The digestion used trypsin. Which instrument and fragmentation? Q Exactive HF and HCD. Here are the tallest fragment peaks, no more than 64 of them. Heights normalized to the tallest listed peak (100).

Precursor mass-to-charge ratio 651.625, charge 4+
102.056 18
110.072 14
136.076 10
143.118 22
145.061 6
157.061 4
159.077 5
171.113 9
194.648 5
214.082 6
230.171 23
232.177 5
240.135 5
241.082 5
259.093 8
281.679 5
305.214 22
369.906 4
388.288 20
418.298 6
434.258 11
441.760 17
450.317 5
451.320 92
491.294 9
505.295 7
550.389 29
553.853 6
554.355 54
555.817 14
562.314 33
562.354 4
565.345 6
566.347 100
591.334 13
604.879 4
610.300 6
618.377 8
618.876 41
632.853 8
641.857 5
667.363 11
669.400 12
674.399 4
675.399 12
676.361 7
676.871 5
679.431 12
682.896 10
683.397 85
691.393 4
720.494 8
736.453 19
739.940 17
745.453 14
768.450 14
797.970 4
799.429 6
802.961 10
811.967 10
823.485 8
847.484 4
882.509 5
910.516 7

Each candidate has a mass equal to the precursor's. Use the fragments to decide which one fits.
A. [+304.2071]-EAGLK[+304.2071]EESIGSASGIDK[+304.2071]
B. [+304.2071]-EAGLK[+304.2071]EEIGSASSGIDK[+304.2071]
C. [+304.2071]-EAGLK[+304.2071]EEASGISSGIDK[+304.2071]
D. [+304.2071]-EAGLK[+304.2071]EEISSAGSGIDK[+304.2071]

B
For the b and y ions, the match counts are 13 for A, 17 for B, 14 for C and 13 for D.

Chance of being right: 99%
Interpreted peaks:
imm. E	102.056
int GL-CO	143.118
int GS	145.061
int SA	159.077
int GL	171.113
int EE-H2O	241.082
int EE	259.093
tag ion	305.214
b1+	434.258
y1+	451.320
b2+	505.295
b5++	554.355
b3+	562.314
int K[+304.2071]E	562.354
y2+	566.347
b6++	618.876
b7-H2O++	674.399
b4+	675.399
y3+	679.431
b7++	683.397
int K[+304.2071]EE	691.393
y4+	736.453
b8++	739.940
b9++	768.450
b10-H2O++	802.961
b10++	811.967
y5+	823.485
b11++	847.484
y6+	910.516